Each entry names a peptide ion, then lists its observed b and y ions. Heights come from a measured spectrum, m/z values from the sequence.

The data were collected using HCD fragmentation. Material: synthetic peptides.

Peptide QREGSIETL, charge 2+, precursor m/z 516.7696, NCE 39
132.102 57 y_1
233.150 74 y_2
279.635 3 b_5++
285.167 11 b_2
414.210 5 b_3
471.231 6 b_4
558.263 72 b_5
671.347 60 b_6
800.390 100 b_7
901.437 8 b_8

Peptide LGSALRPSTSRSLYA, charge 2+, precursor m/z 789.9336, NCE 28
171.113 5 b_2
253.118 35 y_2
258.145 12 b_3
329.182 20 b_4
442.266 8 b_5
563.820 40 b_11++
569.304 5 y_10++
598.367 48 b_6
607.336 15 b_12++
625.846 3 y_11++
661.365 7 y_12++
663.878 13 b_13++
696.367 5 y_6
733.392 4 y_14++
745.410 48 b_14++
797.415 6 y_7
883.500 5 b_9
884.447 5 y_8
981.500 100 y_9

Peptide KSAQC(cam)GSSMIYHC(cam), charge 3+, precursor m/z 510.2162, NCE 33
179.048 50 y_1
208.119 5 b_4++
216.134 3 b_2
287.171 5 b_3
288.134 5 b_5++
296.631 8 y_4++
316.107 100 y_2
316.645 3 b_6++
362.151 4 y_5++
415.230 17 b_4
479.171 69 y_3
575.261 6 b_5
592.255 51 y_4
632.282 18 b_6
719.314 9 b_7
723.295 19 y_5
806.346 18 b_8
810.327 15 y_6
897.359 4 y_7
937.387 8 b_9
954.381 3 y_8

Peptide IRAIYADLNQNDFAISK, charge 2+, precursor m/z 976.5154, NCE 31
147.113 22 y_1
234.145 100 y_2
270.192 4 b_2
341.230 4 b_3
347.229 40 y_3
418.266 36 y_4
454.314 20 b_4
515.788 3 b_9++
565.334 32 y_5
579.817 4 b_10++
617.377 17 b_5
636.838 3 b_11++
680.361 5 y_6
688.414 18 b_6
694.352 55 b_12++
767.886 12 b_13++
794.404 6 y_7
803.441 78 b_7
916.525 29 b_8
922.463 4 y_8
1030.568 29 b_9
1036.506 6 y_9
1149.590 18 y_10
1158.627 19 b_10
1387.696 51 b_12
1534.765 4 b_13
1605.802 16 b_14
1718.886 15 b_15